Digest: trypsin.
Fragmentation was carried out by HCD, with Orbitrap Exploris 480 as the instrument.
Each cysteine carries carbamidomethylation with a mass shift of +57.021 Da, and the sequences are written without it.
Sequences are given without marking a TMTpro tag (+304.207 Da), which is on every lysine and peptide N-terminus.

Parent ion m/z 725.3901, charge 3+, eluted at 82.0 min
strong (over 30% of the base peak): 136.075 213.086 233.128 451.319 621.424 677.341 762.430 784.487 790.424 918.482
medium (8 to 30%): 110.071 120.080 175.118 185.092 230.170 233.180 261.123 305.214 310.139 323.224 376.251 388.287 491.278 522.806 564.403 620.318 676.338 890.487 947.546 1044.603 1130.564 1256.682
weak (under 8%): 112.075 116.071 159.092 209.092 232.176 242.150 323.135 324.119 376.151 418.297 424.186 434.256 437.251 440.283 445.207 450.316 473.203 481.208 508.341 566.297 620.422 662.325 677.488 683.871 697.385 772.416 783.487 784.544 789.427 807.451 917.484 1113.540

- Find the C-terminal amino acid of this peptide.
  Lysine, written K.

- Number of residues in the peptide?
  The peptide has 14 residues.

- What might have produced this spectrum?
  {"ADEGIQPDPYYGLK": "99%"}

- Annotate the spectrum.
  677.341  b4
621.424  y3
451.319  y1
918.482  b6
790.424  b5
784.487  y4
233.128  int PY-CO
213.086  int PD
136.075  imm Y
762.430  a5
261.123  int PY
305.214  tag ion
1044.603  y6
564.403  y2
1130.564  b8
491.278  b2
620.318  b3
522.806  y6++
947.546  y5
376.251  b1
1256.682  y8
890.487  a6
185.092  int PD-CO
310.139  int PDP
473.203  int PDPY
376.151  int DPY
424.186  int PYY
1113.540  b8-NH3
772.416  b5-H2O
242.150  int IQ
683.871  y9-H2O++
481.208  int PYYG

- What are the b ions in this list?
  b1, b2, b3, b4, b5, b6 and b8.

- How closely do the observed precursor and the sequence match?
  With a calculated m/z of 725.3924, the error comes to -3.1 ppm.